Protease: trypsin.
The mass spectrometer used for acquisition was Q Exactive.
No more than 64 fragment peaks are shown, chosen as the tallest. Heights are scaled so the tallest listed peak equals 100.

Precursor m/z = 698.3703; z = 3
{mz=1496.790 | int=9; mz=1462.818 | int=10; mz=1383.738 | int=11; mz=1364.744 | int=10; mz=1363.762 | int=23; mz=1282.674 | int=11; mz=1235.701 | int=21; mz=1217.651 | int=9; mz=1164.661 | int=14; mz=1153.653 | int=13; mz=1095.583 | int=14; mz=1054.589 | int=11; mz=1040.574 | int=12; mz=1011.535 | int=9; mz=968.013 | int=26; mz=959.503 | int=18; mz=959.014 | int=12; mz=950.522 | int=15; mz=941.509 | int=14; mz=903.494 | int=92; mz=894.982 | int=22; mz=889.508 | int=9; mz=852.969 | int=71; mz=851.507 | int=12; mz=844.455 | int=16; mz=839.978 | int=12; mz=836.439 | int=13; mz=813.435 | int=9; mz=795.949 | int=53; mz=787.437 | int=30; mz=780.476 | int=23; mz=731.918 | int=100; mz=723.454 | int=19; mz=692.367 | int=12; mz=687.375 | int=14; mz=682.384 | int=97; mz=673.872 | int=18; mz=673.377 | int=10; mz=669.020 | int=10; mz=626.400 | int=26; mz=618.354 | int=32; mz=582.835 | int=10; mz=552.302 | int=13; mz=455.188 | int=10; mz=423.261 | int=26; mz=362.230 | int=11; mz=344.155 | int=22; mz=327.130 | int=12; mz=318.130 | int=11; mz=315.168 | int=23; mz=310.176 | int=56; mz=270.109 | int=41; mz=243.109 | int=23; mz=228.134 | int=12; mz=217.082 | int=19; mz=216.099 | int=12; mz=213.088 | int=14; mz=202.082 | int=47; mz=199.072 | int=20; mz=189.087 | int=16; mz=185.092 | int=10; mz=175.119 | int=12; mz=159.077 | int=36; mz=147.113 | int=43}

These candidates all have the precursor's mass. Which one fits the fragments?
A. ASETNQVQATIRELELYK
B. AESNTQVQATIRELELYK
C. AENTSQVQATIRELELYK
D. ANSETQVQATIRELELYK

Candidate A.

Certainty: firm
Labelled peaks:
147.11  y1
159.08  b2
189.09  int SE-CO
199.07  int SE-H2O
216.10  int TN
217.08  int SE
228.13  int QV
243.11  int NQ
270.11  b3-H2O
310.18  y2
318.13  int SET
344.16  int TNQ
423.26  y3
552.30  y4
582.84  y9^2
618.35  y10^2
673.38  y11-H2O^2
673.87  y11-NH3^2
682.38  y11^2
692.37  p-H2O^3
731.92  y12^2
787.44  y13-NH3^2
795.95  y13^2
844.46  y14-NH3^2
852.97  y14^2
894.98  y15-NH3^2
903.49  y15^2
959.01  y16-H2O^2
959.50  y16-NH3^2
968.01  y16^2
1011.54  y17^2
1164.66  y9
1235.70  y10
1363.76  y11
1462.82  y12